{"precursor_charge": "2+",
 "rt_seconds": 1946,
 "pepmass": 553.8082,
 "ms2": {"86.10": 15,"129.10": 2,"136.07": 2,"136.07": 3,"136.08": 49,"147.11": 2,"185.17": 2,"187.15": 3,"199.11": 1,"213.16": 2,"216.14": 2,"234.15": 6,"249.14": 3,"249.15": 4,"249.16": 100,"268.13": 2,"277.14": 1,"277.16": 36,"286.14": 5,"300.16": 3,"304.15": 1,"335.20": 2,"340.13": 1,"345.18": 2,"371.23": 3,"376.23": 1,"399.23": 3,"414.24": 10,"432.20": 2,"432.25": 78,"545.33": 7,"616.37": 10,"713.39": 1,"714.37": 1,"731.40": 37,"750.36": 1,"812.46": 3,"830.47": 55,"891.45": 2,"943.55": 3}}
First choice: YIVN(deam)AIPTSK
Certainty: 99%
Molecular formula: C51H83N11O16; Error: -0.1 ppm; Matched intensity: 93%; Cleavages seen: 9 of 9; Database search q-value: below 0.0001; Residues the ladder does not order: none
Marked peaks: 249.16 (a2), 432.25 (y4), 830.47 (y8), 136.08 (imm(Y)), 731.40 (y7), 277.16 (b2), 86.10 (imm(L/I)), 616.37 (y6), 414.24 (y4-H2O), 545.33 (y5), 234.15 (y2), 286.14 (internal VN(deam)A), 300.16 (internal N(deam)AI), 399.23 (internal IVN(deam)A), 812.46 (y8-H2O), 943.55 (y9), 129.10 (y1-H2O), 185.17 (internal IV-CO), 335.20 (y3), 213.16 (internal IV), 216.14 (y2-H2O), 147.11 (y1), 713.39 (y7-H2O), 199.11 (internal PT), 376.23 (b3), 714.37 (y7-NH3)

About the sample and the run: Species sampled: Prevotella intermedia ATCC 25611 = DSM 20706. Sample conditions: strain: ATCC 25611. The peptides result from digestion with trypsin. The measurements were made on Orbitrap Fusion Lumos.